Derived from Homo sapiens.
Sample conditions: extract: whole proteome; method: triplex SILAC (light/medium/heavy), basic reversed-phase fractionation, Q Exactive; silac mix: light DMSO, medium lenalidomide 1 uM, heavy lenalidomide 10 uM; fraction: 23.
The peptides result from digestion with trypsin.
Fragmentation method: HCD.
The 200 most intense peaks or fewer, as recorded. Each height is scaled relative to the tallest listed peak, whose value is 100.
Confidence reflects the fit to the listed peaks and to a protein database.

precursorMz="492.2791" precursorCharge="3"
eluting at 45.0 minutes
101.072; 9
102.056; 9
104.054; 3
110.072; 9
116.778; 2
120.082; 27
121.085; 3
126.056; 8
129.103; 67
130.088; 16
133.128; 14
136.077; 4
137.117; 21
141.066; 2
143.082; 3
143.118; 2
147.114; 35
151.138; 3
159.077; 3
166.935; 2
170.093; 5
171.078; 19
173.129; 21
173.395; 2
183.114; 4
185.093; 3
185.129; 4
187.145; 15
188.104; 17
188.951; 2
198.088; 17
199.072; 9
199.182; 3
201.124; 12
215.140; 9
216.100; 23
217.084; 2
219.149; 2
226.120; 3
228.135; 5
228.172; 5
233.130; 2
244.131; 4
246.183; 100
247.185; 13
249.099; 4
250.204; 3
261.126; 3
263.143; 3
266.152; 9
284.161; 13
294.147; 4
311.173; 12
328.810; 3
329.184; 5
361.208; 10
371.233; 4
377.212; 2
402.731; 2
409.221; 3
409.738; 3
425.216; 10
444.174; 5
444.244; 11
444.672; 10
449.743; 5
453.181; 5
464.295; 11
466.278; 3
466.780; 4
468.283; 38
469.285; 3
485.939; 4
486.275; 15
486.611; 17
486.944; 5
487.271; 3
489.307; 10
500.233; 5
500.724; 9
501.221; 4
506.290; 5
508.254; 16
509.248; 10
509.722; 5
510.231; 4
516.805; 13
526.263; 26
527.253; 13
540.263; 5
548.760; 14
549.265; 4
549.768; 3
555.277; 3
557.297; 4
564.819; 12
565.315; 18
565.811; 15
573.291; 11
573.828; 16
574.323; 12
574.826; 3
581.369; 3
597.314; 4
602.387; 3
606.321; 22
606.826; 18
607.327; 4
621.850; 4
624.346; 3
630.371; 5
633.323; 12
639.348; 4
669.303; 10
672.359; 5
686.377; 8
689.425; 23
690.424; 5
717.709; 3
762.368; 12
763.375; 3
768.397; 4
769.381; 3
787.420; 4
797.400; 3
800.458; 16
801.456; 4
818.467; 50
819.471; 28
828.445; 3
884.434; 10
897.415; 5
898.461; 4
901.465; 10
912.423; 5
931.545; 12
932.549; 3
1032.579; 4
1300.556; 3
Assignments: 147.114 -> y(1); 246.183 -> y(2); 361.208 -> y(3); 489.307 -> y(4); 602.387 -> y(5); 689.425 -> y(6); 818.467 -> y(7); 409.738 -> y(7)^2+; 931.545 -> y(8); 466.278 -> y(8)^2+; 516.805 -> y(9)^2+; 573.828 -> y(10)^2+; 630.371 -> y(11)^2+; 216.100 -> b(2); 329.184 -> b(3); 129.103 -> y(1)-H2O; 130.088 -> y(1)-NH3; 228.172 -> y(2)-H2O; 800.458 -> y(7)-H2O; 564.819 -> y(10)-H2O^2+; 565.315 -> y(10)-NH3^2+; 621.850 -> y(11)-NH3^2+; 198.088 -> b(2)-H2O; 199.072 -> b(2)-NH3; 311.173 -> b(3)-H2O; 425.216 -> b(4)-H2O; 526.263 -> b(5)-H2O; 527.253 -> b(5)-NH3; 639.348 -> b(6)-H2O; 768.397 -> b(7)-H2O; 769.381 -> b(7)-NH3; 606.321 -> b(11)-H2O^2+; 101.072 -> a(1); 188.104 -> a(2); 486.275 -> prec-H2O^3+; 486.611 -> prec-NH3^3+; 173.129 -> int. SI-CO; 183.114 -> int. SI-H2O; 187.145 -> int. TI-CO; 201.124 -> int. SI; 215.140 -> int. TI; 217.084 -> int. ES; 228.135 -> int. IN; 244.131 -> int. KD; 102.056 -> imm E; 247.185 -> y(2) M+1; 466.780 -> y(8)^2+ M+1; 486.944 -> prec-NH3^3+ M+1; 565.811 -> y(10)-NH3^2+ M+1; 606.826 -> b(11)-H2O^2+ M+1; 607.327 -> b(11)-H2O^2+ M+2; 690.424 -> y(6) M+1; 801.456 -> y(7)-H2O M+1; 819.471 -> y(7) M+1; 932.549 -> y(8) M+1
Possible identities:
1) QSINTIESLKDVK - 99%
Theoretical neutral mass: 1473.8039 Da | Explained intensity: 60% | Cleavages seen: 11 of 12 | Source protein: Exocyst complex component 3 (EXOC3, O60645) | Protein positions: 88-100 | Species: Homo sapiens